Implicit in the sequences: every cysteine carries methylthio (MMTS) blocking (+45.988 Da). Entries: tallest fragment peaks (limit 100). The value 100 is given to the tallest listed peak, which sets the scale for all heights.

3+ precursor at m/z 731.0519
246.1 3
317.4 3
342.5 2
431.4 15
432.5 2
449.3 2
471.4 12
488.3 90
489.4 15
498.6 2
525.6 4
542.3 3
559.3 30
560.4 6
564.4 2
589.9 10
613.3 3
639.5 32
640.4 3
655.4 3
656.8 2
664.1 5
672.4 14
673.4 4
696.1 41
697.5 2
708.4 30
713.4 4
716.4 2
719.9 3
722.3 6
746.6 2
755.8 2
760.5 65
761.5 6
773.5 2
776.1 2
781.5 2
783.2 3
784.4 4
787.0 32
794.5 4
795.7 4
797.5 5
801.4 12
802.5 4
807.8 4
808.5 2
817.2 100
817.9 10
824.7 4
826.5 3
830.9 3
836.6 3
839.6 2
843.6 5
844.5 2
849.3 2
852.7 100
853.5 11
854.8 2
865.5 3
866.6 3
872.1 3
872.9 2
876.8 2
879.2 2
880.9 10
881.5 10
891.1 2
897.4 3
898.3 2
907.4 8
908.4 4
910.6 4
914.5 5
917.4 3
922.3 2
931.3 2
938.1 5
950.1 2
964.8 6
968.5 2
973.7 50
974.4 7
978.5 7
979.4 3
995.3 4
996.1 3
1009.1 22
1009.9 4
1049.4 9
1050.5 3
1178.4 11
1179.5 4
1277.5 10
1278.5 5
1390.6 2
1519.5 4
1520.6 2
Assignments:
246.1 → y2 +AR
317.4 → y3 +A
431.4 → y4 +N
488.3 → y5 +G
559.3 → y6 +A
672.4 → y7 +L
801.4 → y8 +E
914.5 → y9 +L
968.5 → y18^2+
794.5 → b7
907.4 → b8 +L
978.5 → b9 +A
1049.4 → b10 +A
1178.4 → b11 +E
589.9 → b11^2+
1277.5 → b12 +V
639.5 → b12^2+
1390.6 → b13 +L
696.1 → b13^2+
760.5 → b14^2+ +E
817.2 → b15^2+ +L
852.7 → b16^2+ +A
880.9 → b17^2+ +G
938.1 → b18^2+ +N
973.7 → b19^2+ +A
1009.1 → b20^2+ +A
471.4 → y5-NH3
897.4 → y9-NH3
613.3 → b6-H2O
432.5 → y4 M+1
489.4 → y5 M+1
560.4 → y6 M+1
673.4 → y7 M+1
802.5 → y8 M+1
898.3 → y9-NH3 M+1
908.4 → b8 M+1
979.4 → b9 M+1
1050.5 → b10 M+1
1179.5 → b11 M+1
1278.5 → b12 M+1
ID: LAAVM[+15.9949]EYLAAEVLELAGNAAR (very high)
Mods: oxidation on M5; Chemical formula: C96H159N25O31S; Monoisotopic mass: 2190.1355 Da; Bonds covered: 15 of 20; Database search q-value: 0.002; Source protein: Histone H2A (BEMITA_LOCUS10210, A0A9P0AEU3); Protein positions: 51-71; Taxon: Bemisia tabaci; Termini: one end was not made by the enzyme; Order not shown by the fragments: L1-A3, V4-Y7

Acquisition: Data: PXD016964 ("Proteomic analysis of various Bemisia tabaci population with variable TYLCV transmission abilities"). The material is from Bemisia tabaci. Conditions of this sample: material: whole adult insects; medium: cotton seedlings. Digestion enzyme: trypsin. Analysis was carried out on LTQ Orbitrap Velos. Fragment tolerance: 0.5 m/z.